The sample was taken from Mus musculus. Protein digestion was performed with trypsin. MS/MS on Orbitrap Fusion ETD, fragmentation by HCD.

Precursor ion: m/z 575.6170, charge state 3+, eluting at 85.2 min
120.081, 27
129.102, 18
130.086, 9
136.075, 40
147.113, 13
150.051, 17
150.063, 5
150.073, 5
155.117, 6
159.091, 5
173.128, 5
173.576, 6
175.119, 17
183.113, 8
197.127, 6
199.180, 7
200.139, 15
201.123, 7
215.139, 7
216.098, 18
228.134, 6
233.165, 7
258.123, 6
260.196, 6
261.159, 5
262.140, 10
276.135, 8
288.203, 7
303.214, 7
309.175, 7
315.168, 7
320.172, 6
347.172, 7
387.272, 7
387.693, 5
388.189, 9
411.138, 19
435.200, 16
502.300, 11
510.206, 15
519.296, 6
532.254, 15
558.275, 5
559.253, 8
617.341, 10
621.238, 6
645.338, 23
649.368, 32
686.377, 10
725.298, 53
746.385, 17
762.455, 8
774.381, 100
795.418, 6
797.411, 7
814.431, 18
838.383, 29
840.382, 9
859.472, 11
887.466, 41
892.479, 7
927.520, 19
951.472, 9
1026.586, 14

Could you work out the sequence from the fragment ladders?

A neutral mass of 1723.829 Da follows from the precursor at m/z 575.6170 with charge 3+.

In the y series, reading runs from the C-terminus and begins at water plus a proton (19.018):
y1 147.113: +128.095 = K
y2 262.140: +115.027 = D
y3 411.138: +148.998 = C(+45.99)
y4 510.206: +99.068 = V
y6 725.298: +215.092 = a gap consistent with N + T, or Q + S
y7 838.383: +113.085 = L/I
y8 951.472: +113.089 = L/I
Beyond the last y ion, up to the whole peptide (MH+): 773.36 = residues not identified by this step

b series (read from the N-terminus; start 1.007, a proton):
b2 320.172: +319.165 = a gap consistent with R + Y
b3 435.200: +115.028 = D
b4 532.254: +97.054 = P
b5 645.338: +113.084 = L/I
b6 774.381: +129.043 = E
b7 887.466: +113.085 = L/I

Sequence with mass gaps: {319.165}DPLELL{215.092}VC[+45.9877]DK. L = Leu or Ile.

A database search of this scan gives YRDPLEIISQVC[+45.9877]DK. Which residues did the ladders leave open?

319.165 = YR (calculated 319.164)
215.092 = SQ (calculated 215.091)
Its calculated mass is 1723.827 Da, and the precursor gives 1723.829.

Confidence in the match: 99%
Ion assignments: 147.113 = y1 +K, 262.140 = y2 +D, 411.138 = y3 +C[+45.9877], 510.206 = y4 +V, 725.298 = y6 +SQ, 838.383 = y7 +I, 951.472 = y8 +I, 320.172 = b2 +YR, 435.200 = b3 +D, 532.254 = b4 +P, 645.338 = b5 +L, 774.381 = b6 +E, 387.693 = b6²⁺, 887.466 = b7 +I, 129.102 = y1-H2O, 130.086 = y1-NH3, 621.238 = y5-NH3, 617.341 = a5, 746.385 = a6, 859.472 = a7, 173.128 = int IS-CO, 183.113 = int IS-H2O, 200.139 = int QV-CO, 201.123 = int IS, 216.098 = int SQ, 228.134 = int QV, 315.168 = int SQV, 136.075 = imm Y